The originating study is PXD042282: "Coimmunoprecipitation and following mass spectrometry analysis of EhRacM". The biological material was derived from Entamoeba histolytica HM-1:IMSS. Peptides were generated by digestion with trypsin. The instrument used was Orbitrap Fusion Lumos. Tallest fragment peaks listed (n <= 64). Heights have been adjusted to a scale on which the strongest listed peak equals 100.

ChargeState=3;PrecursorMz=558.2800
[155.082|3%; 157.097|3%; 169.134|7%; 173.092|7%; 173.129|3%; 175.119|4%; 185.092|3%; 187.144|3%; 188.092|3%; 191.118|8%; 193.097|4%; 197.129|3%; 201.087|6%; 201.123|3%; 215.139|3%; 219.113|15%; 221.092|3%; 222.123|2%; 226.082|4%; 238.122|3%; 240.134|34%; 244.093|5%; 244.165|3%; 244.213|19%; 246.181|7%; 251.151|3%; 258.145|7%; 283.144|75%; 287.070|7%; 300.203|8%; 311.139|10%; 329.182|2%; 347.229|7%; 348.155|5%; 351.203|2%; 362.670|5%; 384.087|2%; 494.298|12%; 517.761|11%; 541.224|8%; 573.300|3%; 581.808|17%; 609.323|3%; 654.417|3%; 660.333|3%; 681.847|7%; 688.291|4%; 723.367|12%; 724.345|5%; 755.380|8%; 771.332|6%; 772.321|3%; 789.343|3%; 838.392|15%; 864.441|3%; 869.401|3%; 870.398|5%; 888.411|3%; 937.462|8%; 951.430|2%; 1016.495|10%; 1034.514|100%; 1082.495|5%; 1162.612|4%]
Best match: YFAEKPVDNDFTVK
Conf.: very strong, 99%
Other contenders: n/a
Mass error: +2.2 ppm; Intensity explained: 76%; Taxon: Entamoeba histolytica; Order not shown by the fragments: A3-E4, V13-K14
Peak labels:
ion	m/z
int. PV-CO	169.134
int. AE-CO	173.092
int. TV-CO	173.129
int. FA-CO	191.118
int. PV	197.129
int. AE	201.087
int. TV	201.123
int. FA	219.113
int. EK-H2O	240.134
y2	246.181
int. EK	258.145
a2	283.144
b2	311.139
int. AEK	329.182
y3	347.229
int. FAE	348.155
y4	494.298
y9^2+	517.761
int. PVDND	541.224
y10-NH3^2+	573.300
y10^2+	581.808
y5	609.323
y12^2+	681.847
int. PVDNDF	688.291
y6	723.367
y13^2+	755.380
y7	838.392
y8	937.462
y9-H2O	1016.495
y9	1034.514
y10	1162.612